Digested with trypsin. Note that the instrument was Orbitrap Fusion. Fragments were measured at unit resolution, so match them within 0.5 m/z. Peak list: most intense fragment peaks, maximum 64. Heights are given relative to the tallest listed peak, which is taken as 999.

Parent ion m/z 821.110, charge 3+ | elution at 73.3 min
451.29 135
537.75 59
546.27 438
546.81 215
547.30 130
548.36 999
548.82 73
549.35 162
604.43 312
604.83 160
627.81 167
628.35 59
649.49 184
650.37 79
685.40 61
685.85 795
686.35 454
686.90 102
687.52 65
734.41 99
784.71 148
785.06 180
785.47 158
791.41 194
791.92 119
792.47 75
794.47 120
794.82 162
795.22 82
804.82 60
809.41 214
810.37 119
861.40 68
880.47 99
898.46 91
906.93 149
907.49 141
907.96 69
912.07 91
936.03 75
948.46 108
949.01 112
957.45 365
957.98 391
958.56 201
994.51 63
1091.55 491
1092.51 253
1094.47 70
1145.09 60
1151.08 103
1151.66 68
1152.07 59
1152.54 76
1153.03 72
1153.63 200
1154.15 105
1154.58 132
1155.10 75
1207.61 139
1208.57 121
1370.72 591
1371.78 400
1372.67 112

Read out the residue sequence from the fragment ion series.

A precursor at m/z 821.110 with charge 3+ means a neutral mass of 2460.308 Da.

y series read C-terminus first; origin at water plus a proton (19.018):
y1 451.29: +432.27 = K(+304.21)
y2 548.36: +97.07 = P
y3 649.49: +101.13 = T
y4 809.41: +159.92 = C(+57.02)
y5 880.47: +71.06 = A
y6 994.51: +114.04 = N
y7 1091.55: +97.04 = P
MH+ exceeds the last y ion by 1369.77, corresponding to unidentified residues

b-ion ladder, read starting at the N-terminus, from a single proton (1.007):
b 1094.47: +1093.46 = unidentified residues
b 1207.61: +113.14 = L/I
b 1370.72: +163.11 = Y

So far the sequence reads {1093.46}LYPNAC(cam)TPK(tmtpro), with masses in place of the unread parts. L is written for L/I.

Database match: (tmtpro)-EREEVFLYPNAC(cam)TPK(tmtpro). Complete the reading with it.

Gap 1093.46 -> (tmtpro)-EREEVF (1093.573)
Its calculated mass is 2460.297 Da, and the precursor gives 2460.308.

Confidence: very high, 99%
Annotation: {"y2": 548.36, "b8^2": 685.85, "b8": 1370.72, "y7": 1091.55, "y7^2": 546.27, "b8+i": 1371.78, "b13^2": 957.45, "b7^2": 604.43, "y7+i": 1092.51, "y4": 809.41, "b10^2 or y4-H2O": 791.41, "y3": 649.49, "y8^2": 627.81, "b12^2": 906.93, "b7": 1207.61, "y1": 451.29, "b7+i": 1208.57, "y4+i": 810.37, "b13-H2O^2": 948.46, "b9^2": 734.41, "y5": 880.47, "y3+i": 650.37, "b6": 1094.47, "y6": 994.51}